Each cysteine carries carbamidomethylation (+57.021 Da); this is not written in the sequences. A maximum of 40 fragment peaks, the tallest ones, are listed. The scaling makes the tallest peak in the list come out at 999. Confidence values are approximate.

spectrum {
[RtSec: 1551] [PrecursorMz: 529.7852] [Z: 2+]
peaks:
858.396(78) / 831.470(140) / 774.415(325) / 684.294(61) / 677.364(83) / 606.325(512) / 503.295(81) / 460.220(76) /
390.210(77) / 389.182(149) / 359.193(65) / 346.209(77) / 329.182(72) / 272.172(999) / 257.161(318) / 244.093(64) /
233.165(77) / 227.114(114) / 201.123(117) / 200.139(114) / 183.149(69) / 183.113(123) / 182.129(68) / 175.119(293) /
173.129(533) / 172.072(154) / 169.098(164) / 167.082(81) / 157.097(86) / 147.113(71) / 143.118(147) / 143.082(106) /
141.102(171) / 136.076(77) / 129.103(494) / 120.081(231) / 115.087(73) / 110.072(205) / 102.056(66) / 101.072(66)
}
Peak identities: 101.072: immonium Q; 129.103: y1-H2O; 136.076: immonium Y; 147.113: y1; 172.072: b3; 200.139: y2-H2O; 201.123: y2-NH3; 329.182: y3-NH3; 346.209: y3; 389.182: int. PYQ; 460.220: int. APYQ; 606.325: y5; 677.364: y6; 774.415: y7
Proposed peptide: GGGLPAPYQAK
Probability: 99%
Monoisotopic mass: 1057.5556 Da | Intensity explained: 35% | Bond coverage: 6 of 10 | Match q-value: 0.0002 | Protein match: Carbonic anhydrase 4 (CA4, P22748) | Position in protein: 102-112 | Taxon: Homo sapiens

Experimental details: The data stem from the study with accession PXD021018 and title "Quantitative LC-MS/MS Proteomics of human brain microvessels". Sample: Homo sapiens. Conditions of this sample: material: brain microvessels; extract: tryptic peptides (FASP). Digestion was done with trypsin. Instrument = Q Exactive HF; fragmentation = HCD.